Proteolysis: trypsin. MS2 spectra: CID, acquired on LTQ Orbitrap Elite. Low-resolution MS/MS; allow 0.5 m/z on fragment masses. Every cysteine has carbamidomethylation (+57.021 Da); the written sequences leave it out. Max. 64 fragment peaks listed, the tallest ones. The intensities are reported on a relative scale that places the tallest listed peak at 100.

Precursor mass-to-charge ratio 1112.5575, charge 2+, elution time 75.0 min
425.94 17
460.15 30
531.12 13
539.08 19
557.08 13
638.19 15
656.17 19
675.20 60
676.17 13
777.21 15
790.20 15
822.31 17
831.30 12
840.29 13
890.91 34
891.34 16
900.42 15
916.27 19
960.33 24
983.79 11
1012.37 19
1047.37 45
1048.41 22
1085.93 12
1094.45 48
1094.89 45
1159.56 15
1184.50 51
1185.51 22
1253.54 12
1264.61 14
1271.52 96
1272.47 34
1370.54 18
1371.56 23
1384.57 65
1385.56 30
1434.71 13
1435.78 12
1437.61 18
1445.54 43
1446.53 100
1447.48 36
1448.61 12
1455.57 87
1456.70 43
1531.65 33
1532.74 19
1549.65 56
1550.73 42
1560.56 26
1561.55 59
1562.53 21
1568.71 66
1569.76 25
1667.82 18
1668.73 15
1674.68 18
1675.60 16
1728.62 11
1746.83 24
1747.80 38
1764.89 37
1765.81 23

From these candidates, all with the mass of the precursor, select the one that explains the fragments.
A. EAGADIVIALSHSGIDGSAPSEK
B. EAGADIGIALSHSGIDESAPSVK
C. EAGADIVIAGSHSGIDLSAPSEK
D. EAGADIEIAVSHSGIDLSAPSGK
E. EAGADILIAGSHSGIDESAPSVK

Option A: EAGADIVIALSHSGIDGSAPSEK.

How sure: 0.99
Fragment assignments:
460.15	y4
531.12	y5
675.20	y7
790.20	y8
960.33	y10
1047.37	y11
1184.50	y12
1271.52	y13
1384.57	y14
1455.57	y15
1568.71	y16
1667.82	y17
890.91	y18++
557.08	b6
656.17	b7
840.29	b9
1264.61	b13
1434.71	b15
1549.65	b16
1764.89	b19
1253.54	y13-H2O
1437.61	y15-H2O
425.94	b5-H2O
539.08	b6-H2O
638.19	b7-H2O
822.31	b9-H2O
1159.56	b12-H2O
1531.65	b16-H2O
1746.83	b19-H2O
676.17	y7 isotope
1048.41	y11 isotope
1185.51	y12 isotope
1272.47	y13 isotope
1385.56	y14 isotope
1435.78	b15 isotope
1456.70	y15 isotope
1532.74	b16-H2O isotope
1550.73	b16 isotope
1569.76	y16 isotope
1668.73	y17 isotope
1765.81	b19 isotope